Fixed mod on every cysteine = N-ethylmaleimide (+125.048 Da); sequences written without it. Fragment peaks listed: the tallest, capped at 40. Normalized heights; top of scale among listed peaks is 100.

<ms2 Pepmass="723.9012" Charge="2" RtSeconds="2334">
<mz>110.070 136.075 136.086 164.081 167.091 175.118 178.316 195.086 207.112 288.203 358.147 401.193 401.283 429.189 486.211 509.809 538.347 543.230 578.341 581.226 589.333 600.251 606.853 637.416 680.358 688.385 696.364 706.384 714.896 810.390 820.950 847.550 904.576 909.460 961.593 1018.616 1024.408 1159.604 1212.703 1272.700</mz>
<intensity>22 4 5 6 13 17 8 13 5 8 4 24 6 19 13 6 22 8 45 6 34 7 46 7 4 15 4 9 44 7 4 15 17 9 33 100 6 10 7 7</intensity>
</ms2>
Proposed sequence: AYGHGGGPIVHIIR [99%]
Modifications: none
Elemental formula: C66H103N21O16
Monoisotopic mass: 1445.7892 Da
Share of listed intensity explained: 85%
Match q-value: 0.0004
Precursor neutral mass: 1445.788 Da
Ion assignments: 1018.616 y10, 606.853 y12^2+, 578.341 y11^2+, 714.896 parent-H2O^2+, 961.593 y9, 401.193 a4, 538.347 y4, 110.070 immonium H, 429.189 b4, 904.576 y8, 175.118 y1, 847.550 y7, 688.385 y13^2+, 167.091 int(GH-CO), 486.211 b5, 195.086 int(GH), 1159.604 b12, 909.460 b10, 288.203 y2, 543.230 b6, 1212.703 y12, 600.251 b7, 637.416 y5, 810.390 b9, 401.283 y3, 509.809 y10^2+, 207.112 a2, 136.075 immonium Y

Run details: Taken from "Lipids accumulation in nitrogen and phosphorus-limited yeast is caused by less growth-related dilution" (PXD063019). The study's record names Yarrowia lipolytica and Rhodotorula toruloides. Conditions of this sample: strain: IFO0880; material: cells; method: label-free data-dependent acquisition, Orbitrap Fusion Lumos. Digested with trypsin. How were the ions fragmented? By HCD.